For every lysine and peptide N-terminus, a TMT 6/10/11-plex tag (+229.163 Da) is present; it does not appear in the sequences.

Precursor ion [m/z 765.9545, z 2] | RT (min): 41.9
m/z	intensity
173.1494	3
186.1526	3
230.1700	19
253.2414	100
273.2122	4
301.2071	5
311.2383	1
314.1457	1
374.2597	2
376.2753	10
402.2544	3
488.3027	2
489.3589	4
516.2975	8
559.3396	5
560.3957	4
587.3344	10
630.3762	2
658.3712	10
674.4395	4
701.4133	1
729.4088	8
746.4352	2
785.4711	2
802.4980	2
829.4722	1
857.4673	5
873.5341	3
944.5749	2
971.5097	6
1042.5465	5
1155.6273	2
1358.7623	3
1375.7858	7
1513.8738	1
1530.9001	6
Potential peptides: {"ATNAAAQNAIK": "99%"}
Modifications: only the fixed ones
Molecular formula: C60[13C]8H117N17[15N]2O20
Precursor error: +0.9 ppm
Backbone bonds with an ion: 10 of 10
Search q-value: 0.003
Measured neutral mass: 1529.894 Da
Cleavage: one end was not made by the enzyme
Fragment assignments:
230.1700,tag ion
273.2122,a1
301.2071,b1
314.1457,internal AQN
374.2597,a2
376.2753,y1
402.2544,b2
488.3027,a3
489.3589,y2
516.2975,b3
559.3396,a4
560.3957,y3
587.3344,b4
630.3762,a5
658.3712,b5
674.4395,y4
701.4133,a6
729.4088,b6
785.4711,y5-17
802.4980,y5
829.4722,a7
857.4673,b7
873.5341,y6
944.5749,y7
971.5097,b8
1042.5465,b9
1155.6273,b10
1530.9001,precursor

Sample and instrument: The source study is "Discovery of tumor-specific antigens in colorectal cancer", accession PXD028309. The sample was sourced from Homo sapiens. Sample conditions: material: colon tissue (tumor and matched normal adjacent tissue); clinical group: colorectal cancer patient; extract: MHC class I immunoprecipitation (W6/32); tmt channels: normal adjacent tissue (126) and tumor (127N). The peptides result from digestion with trypsin. MS instrument: Orbitrap Exploris 480.